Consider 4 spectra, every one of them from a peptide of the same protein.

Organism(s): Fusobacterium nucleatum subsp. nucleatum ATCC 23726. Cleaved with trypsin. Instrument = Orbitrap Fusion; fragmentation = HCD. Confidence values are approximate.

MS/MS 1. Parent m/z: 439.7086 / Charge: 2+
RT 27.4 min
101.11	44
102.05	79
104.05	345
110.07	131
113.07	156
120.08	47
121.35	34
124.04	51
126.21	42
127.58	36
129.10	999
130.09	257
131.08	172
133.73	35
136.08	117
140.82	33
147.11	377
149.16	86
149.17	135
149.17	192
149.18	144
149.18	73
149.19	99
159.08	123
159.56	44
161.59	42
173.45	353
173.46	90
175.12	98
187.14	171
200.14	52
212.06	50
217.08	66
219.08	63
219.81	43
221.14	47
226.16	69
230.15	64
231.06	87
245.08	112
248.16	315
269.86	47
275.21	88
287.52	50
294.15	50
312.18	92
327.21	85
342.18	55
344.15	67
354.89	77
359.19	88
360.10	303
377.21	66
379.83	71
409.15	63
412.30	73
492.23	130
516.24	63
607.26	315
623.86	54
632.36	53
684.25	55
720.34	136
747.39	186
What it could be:
1. GTLDDETK: firm, 99%
Peak assignments: imm. K 101.11, imm. E 102.05, y1-18 129.10, y1-17 130.09, a2 131.08, y1 147.11, b2 159.08, y2-18 230.15, y2 248.16, LDD internal 344.15, y3-18 359.19, DDE internal 360.10, y3 377.21, y4 492.23, y5 607.26, y6 720.34

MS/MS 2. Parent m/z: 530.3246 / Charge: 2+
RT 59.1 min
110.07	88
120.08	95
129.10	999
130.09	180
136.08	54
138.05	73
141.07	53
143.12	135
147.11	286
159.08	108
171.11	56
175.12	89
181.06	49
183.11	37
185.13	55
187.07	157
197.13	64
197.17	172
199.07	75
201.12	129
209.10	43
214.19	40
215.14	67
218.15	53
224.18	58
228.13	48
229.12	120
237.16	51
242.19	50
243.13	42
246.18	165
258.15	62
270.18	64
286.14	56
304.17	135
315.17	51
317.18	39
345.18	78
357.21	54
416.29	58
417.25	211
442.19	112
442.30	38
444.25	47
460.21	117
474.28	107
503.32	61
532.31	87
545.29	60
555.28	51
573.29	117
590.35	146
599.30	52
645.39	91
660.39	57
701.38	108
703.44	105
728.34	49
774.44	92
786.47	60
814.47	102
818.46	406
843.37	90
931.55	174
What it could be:
1. KIDISSGIVK: firm, 99%
Peak assignments: y1-18 129.10, y1-17 130.09, y1 147.11, a2 214.19, b2-18 224.18, b2 242.19, y2 246.18, SGI internal 258.15, GIV internal 270.18, ISSG internal 345.18, b3 357.21, y4 416.29, y5 503.32, y6 590.35, b7 701.38, y7 703.44, a8 786.47, b8 814.47, y8 818.46, y9 931.55

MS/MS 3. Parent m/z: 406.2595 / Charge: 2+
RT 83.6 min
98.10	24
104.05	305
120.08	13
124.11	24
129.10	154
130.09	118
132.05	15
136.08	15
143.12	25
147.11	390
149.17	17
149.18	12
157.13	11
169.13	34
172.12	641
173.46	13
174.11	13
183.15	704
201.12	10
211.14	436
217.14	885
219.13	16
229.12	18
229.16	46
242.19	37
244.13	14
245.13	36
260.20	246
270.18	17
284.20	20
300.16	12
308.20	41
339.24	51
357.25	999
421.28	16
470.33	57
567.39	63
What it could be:
1. MLPIPLK: firm, 99%
Peak assignments: imm. M 104.05, y1-18 129.10, y1-17 130.09, y1 147.11, LP-28 internal 183.15, LP internal 211.14, a2 217.14, y2-18 242.19, b2 245.13, y2 260.20, y5^2+ 284.20, PIP internal 308.20, y3-18 339.24, y3 357.25, LPIP internal 421.28, y4 470.33, y5 567.39

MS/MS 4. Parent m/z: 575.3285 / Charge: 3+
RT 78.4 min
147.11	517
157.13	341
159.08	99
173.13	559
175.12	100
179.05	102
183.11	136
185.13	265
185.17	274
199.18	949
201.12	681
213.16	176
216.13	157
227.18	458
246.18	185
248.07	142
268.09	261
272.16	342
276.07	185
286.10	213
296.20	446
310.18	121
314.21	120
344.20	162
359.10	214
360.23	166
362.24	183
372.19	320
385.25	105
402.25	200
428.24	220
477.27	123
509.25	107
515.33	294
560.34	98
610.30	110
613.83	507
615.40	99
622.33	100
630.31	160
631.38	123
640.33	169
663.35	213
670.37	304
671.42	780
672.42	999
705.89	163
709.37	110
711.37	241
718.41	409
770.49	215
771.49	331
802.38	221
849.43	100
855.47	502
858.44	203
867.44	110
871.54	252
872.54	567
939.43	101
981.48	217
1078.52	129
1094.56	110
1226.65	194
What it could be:
1. LSLALGGSGIHSATVNVK: firm, 99%
Peak assignments: y1 147.11, a2 173.13, b2-18 183.11, b2 201.12, y2 246.18, y5-17^2+ 272.16, b3-18 296.20, b3 314.21, y3 360.23, b4 385.25, y8^2+ 428.24, y5 560.34, y13^2+ 613.83, y6 631.38, y14^2+ 670.37, y15^2+ 705.89, y7 718.41, y8 855.47, y13 1226.65
Looks chimeric with: IIGDKTDLYAQGYFAYDSKK, charge 4, m/z 574.79; its peaks: b2 227.18, y3 362.24, y4 477.27, y5 640.33, y6 711.37, y7 858.44, y9 1078.52

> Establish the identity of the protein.
Cell division protein FtsA (ftsA, D5RBA7).

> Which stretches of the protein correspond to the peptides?
LSLALGGSGIHSATVNVK (77-94), KIDISSGIVK (137-146), GTLDDETK (197-204), MLPIPLK (345-351).

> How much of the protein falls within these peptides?
43 of 447 amino acid residues (10%).